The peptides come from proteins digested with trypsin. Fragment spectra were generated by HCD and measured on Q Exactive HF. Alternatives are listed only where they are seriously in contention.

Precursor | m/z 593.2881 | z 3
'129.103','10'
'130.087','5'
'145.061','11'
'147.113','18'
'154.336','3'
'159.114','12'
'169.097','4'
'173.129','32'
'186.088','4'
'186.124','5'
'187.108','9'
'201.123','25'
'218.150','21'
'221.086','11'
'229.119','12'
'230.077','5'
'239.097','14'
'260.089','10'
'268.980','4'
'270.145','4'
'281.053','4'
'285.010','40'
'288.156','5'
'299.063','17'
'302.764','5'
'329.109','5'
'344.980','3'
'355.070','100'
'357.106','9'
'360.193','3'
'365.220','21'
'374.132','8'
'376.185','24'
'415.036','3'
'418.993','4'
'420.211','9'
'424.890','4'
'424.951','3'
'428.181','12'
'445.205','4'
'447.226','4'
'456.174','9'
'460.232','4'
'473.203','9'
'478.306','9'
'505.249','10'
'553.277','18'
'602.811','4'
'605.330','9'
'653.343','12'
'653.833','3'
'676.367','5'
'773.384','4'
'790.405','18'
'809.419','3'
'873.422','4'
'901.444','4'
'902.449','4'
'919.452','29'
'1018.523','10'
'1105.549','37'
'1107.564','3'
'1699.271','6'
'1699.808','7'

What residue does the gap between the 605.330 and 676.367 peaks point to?
The gap amounts to 71.037; the matching residue is alanine (A) at residue mass 71.037.

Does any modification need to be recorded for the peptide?
Yes. To be listed: carbamidomethylation on K13.

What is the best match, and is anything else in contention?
{"SGDNVTVSVENAK(+57.02)SGEK": "90%"}

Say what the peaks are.
129.103 y1-H2O; 130.087 y1-NH3; 145.061 b2; 147.113 y1; 260.089 b3; 270.145 int TVS-H2O; 288.156 int TVS; 357.106 b4-NH3; 374.132 b4; 420.211 y4; 445.205 a5; 456.174 b5-NH3; 460.232 y8++; 473.203 b5; 553.277 y10++; 602.811 y11++; 605.330 y5; 653.343 y12++; 676.367 y6; 773.384 y7-NH3; 790.405 y7; 901.444 y8-H2O; 902.449 y8-H2O isotope; 919.452 y8; 1018.523 y9; 1105.549 y10

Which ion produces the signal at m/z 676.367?
The peak at m/z 676.367 belongs to y6, i.e. the last 6 residues (AKSGEK), charge 1+.